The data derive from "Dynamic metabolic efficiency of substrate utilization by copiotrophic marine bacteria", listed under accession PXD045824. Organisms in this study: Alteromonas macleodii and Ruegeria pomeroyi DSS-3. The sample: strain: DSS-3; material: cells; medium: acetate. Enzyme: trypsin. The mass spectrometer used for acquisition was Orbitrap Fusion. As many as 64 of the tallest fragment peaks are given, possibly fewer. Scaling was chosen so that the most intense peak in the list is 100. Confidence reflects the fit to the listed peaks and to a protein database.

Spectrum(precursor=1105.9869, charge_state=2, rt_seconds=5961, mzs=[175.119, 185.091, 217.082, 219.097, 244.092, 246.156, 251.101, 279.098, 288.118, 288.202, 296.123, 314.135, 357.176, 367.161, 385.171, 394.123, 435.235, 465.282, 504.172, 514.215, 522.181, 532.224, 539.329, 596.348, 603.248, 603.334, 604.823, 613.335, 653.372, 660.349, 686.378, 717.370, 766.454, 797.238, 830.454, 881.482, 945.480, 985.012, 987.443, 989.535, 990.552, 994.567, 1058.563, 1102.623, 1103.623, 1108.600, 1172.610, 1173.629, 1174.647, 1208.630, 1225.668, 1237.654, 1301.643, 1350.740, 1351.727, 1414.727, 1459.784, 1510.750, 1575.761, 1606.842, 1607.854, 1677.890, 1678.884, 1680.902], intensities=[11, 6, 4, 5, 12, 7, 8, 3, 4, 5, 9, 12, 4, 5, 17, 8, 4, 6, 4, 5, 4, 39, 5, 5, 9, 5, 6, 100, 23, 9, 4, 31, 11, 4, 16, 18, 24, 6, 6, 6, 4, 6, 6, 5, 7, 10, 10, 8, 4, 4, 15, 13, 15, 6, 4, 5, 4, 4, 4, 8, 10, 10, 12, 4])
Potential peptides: {"GADYDDC[+57.0215]IENIDIGGPAM[+15.9949]IR": 0.99}
Precursor error: -1.2 ppm | Backbone bonds with an ion: 14 of 19 | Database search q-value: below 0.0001 | From protein: Bifunctional purine biosynthesis protein PurH (purH, Q5LN38) | Species: Ruegeria pomeroyi | Precursor neutral mass: 2209.959 Da | Order not fixed by the main ion series: G1-D3, Y4-D5, D6-C7, P16-A17
Fragment annotation: 175.119 (y1), 244.092 (b3), 288.202 (y2), 357.176 (int(IEN)), 394.123 (int(DYD)), 435.235 (y3), 504.172 (b5-H2O), 522.181 (b5), 539.329 (y5-CH4SO), 596.348 (y6-CH4SO), 603.334 (y5), 653.372 (y7-CH4SO), 660.349 (y6), 717.370 (y7), 766.454 (y8-CH4SO), 797.238 (b7), 830.454 (y8), 881.482 (y9-CH4SO), 945.480 (y9), 994.567 (y10-CH4SO), 1058.563 (y10), 1172.610 (y11), 1237.654 (y12-CH4SO), 1301.643 (y12), 1350.740 (y13-CH4SO), 1414.727 (y13)